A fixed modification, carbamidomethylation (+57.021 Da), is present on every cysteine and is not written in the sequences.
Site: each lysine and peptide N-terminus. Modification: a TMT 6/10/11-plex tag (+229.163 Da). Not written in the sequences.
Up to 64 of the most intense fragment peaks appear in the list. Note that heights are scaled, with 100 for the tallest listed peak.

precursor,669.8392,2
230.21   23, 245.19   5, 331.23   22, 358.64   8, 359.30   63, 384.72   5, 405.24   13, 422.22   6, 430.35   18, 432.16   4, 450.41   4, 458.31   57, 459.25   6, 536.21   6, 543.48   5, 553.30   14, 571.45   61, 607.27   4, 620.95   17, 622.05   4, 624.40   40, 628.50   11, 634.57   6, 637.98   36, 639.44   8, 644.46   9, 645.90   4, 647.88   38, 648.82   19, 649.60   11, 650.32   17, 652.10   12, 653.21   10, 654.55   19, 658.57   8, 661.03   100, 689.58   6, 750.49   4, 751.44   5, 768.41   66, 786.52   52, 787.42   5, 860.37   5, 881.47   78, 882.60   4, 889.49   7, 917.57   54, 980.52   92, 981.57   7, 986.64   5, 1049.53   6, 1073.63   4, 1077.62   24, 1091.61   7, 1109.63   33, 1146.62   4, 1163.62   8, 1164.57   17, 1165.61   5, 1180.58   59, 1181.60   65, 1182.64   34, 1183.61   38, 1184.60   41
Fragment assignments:
422.22	y3 +CSR
553.30	y4 +M
768.41	y6 +TN
384.72	y6 2+
881.47	y7 +L
980.52	y8 +V
359.30	b1 +E
458.31	b2 +V
571.45	b3 +L
786.52	b5 +TN
917.57	b6 +M
1077.62	b7 +C
1164.57	b8 +S
245.19	y2-NH3
405.24	y3-NH3
536.21	y4-NH3
650.32	y5-NH3
750.49	y6-H2O
751.44	y6-NH3
654.55	b4-H2O
1146.62	b8-H2O
331.23	a1
430.35	a2
543.48	a3
644.46	a4
889.49	a6
1049.53	a7
661.03	parent-H2O 2+
459.25	b2 13C
787.42	b5 13C
882.60	y7 13C
981.57	y8 13C
1165.61	b8 13C
Peptide matches:
1) EVLTNMCSR - confident
Molecular formula: C51[13C]4H96N15[15N]O18S2 | Precursor mass error: +0.3 ppm | Bond coverage: 7 of 8 | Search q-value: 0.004 | Species: Homo sapiens | Neutral mass: 1337.664 Da | Order taken from the database: T4-N5

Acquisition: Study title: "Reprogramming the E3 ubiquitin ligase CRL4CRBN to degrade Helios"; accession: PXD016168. The sample originates from Homo sapiens. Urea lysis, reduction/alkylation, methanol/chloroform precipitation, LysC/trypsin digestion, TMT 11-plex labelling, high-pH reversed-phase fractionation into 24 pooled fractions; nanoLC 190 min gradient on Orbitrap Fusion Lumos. Recorded for this sample: run type: fraction series; strain: Jurkat; material: cells; health: T-cell acute lymphoblastic leukemia cell line; time: 4 hours; tmt channels: vehicle (DMSO) x3, ALV1 1 µM, ALV2 1 µM; fraction: 24. Enzymatic digestion was performed using trypsin. Fragment spectra were generated by CID and measured on Orbitrap Fusion Lumos. MS2 resolution: low (0.5 m/z tolerance).